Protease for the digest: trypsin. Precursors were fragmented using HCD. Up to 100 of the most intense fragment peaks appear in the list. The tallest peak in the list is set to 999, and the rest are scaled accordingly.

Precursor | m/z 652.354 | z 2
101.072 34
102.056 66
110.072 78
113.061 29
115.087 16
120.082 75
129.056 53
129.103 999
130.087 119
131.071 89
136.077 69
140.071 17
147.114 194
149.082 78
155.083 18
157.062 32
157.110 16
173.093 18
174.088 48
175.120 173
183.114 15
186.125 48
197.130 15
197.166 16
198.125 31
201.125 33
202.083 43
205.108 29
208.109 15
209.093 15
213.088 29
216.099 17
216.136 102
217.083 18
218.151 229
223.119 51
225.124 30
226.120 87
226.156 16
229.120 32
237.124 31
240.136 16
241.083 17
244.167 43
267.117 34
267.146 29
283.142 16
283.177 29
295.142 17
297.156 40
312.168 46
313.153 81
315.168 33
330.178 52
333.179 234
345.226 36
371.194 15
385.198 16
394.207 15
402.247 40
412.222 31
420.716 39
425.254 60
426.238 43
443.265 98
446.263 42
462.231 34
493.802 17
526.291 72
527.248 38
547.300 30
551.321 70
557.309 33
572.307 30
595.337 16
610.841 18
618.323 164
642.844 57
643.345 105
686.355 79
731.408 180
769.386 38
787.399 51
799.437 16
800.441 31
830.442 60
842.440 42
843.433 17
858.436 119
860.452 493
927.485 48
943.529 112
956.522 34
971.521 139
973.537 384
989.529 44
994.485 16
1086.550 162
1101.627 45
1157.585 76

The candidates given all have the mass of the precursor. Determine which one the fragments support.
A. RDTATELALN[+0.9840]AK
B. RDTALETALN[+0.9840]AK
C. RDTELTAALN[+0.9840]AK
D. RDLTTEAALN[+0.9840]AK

RDTALETALN[+0.9840]AK, candidate B.

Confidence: strong, 95%
Fragment matches:
- imm. E, 102.06
- y1-H2O, 129.10
- y1-NH3, 130.09
- y1, 147.11
- y2-NH3, 201.13
- y2, 218.15
- y3-H2O, 315.17
- y3, 333.18
- int. ALN[+0.9840]A, 371.19
- b7-H2O(2+), 385.20
- b7(2+), 394.21
- b8-H2O(2+), 420.72
- y4, 446.26
- b5, 557.31
- parent-H2O(2+), 643.35
- b6, 686.36
- b7-H2O, 769.39
- b7, 787.40
- a8, 830.44
- b8, 858.44
- a9, 943.53
- b9, 971.52
- b10, 1086.55
- b11, 1157.59
Likely also present: NSKIEISELNR (2+), giving y1 175.12, b2 202.08, b3 330.18, y3 402.25, b4 443.27, b5 572.31, y5 618.32, y6 731.41, y7 860.45, y8 973.54, y9 1101.63